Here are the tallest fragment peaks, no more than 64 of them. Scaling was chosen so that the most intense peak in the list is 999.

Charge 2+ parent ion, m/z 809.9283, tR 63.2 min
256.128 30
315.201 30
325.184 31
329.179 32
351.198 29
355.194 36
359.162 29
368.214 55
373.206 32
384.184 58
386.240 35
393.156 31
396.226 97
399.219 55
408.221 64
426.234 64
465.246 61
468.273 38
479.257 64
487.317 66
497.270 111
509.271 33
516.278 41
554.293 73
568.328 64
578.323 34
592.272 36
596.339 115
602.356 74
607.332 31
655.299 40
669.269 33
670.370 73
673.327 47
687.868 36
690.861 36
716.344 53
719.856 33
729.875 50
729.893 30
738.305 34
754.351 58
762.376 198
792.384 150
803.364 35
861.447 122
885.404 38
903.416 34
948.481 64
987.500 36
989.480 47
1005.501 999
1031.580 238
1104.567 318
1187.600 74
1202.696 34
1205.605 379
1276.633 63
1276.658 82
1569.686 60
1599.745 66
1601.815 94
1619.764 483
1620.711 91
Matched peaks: 325.18: b(4)-H2O | 329.18: int(ATVG) | 373.21: int(SIAT) | 396.23: b(5)-H2O | 487.32: y(4) | 497.27: b(6)-H2O | 596.34: b(7)-H2O | 602.36: y(5) | 729.89: y(14)-H2O 2+ | 762.38: y(6) | 861.45: y(7) | 948.48: y(8) | 987.50: y(9)-H2O | 1005.50: y(9) | 1104.57: y(10) | 1187.60: y(11)-H2O | 1205.61: y(11) | 1276.66: y(12)
Putative IDs: {"AASIATVGSVC(+57.02)DLNLK": "very strong"}
Modifications: carbamidomethylation on C11 | Theoretical neutral mass: 1617.8396 Da | Intensity explained: 50% | Bond coverage: 9 of 15 | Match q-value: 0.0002 | Neutral mass: 1617.842 Da | Residues whose order the peaks leave open: A1-I4, L13-K16

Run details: Proteolytic enzyme: trypsin. Instrument used: timsTOF Pro.